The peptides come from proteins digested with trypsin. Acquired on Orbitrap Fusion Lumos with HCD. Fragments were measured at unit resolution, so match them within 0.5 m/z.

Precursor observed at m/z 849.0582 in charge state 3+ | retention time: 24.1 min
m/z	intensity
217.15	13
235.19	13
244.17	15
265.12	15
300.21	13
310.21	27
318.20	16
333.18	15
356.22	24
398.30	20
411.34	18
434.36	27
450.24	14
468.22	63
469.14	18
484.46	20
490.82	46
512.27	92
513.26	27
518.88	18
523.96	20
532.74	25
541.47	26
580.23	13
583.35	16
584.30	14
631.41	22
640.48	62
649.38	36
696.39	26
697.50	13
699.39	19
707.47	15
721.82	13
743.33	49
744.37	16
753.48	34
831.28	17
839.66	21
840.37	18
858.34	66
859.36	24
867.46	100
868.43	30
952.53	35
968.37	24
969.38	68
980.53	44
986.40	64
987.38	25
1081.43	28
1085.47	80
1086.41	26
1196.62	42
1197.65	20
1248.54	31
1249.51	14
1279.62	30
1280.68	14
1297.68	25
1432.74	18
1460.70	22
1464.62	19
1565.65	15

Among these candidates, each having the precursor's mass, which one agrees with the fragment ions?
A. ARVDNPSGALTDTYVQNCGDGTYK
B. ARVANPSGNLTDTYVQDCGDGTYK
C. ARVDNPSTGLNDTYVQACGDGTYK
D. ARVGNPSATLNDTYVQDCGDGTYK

Option B. Matched b and y ions per candidate: 13 for A, 28 for B, 6 for C and 19 for D.

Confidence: confident
Annotation: y2 310.21 | b4 398.30 | y3 411.34 | b9^2+ 434.36 | y4-H2O 450.24 | y4 468.22 | y4 isotope 469.14 | b10^2+ 490.82 | b5 512.27 | b5 isotope 513.26 | b11^2+ 541.47 | y5 583.35 | y6 or b13-H2O^2+ 640.48 | b13^2+ 649.38 | b7 696.39 | b7 isotope 697.50 | b14-H2O^2+ 721.82 | y7 743.33 | y7 isotope 744.37 | b8 753.48 | y8 858.34 | y8 isotope 859.36 | b9 867.46 | b9 isotope 868.43 | a10 952.53 | y9-H2O 968.37 | y18^2+ or y9-NH3 969.38 | b10 980.53 | y9 986.40 | y9 isotope 987.38 | y10 1085.47 | y10 isotope 1086.41 | b12 1196.62 | b12 isotope 1197.65 | y11 1248.54 | y11 isotope 1249.51 | b13-H2O 1279.62 | b13-H2O isotope 1280.68 | b13 1297.68 | b14 1460.70 | y13 1464.62 | y14 1565.65